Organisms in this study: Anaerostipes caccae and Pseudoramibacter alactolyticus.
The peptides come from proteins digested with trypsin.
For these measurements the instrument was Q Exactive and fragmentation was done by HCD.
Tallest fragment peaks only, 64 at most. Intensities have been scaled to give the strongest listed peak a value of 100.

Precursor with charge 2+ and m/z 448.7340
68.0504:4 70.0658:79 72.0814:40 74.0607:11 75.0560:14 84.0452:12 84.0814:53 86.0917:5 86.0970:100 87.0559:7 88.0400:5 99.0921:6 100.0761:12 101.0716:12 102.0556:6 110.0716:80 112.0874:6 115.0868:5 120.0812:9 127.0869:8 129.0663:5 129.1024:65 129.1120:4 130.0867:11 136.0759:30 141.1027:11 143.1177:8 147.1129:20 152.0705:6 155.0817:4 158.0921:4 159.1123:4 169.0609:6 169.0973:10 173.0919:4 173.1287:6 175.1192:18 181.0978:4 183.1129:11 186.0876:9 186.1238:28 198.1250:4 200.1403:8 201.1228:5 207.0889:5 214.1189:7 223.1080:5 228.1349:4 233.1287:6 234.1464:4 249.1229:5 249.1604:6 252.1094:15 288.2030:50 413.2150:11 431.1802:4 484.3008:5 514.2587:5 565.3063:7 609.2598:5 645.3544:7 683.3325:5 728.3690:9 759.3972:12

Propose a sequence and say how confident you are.
- HNIEDIR, probability 85%

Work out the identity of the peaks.
84.05: Imm-E-H2O, 86.10: Imm-L/I, 87.06: Imm-N, 88.04: Imm-D, 102.06: Imm-E, 110.07: Imm-H, 112.09: Imm-R-NH3, 129.11: Imm-R, 158.09: y1-NH3, 175.12: y1, 252.11: b2, 288.20: y2, 514.26: y4-H2O, 609.26: b5, 645.35: y5, 759.40: y6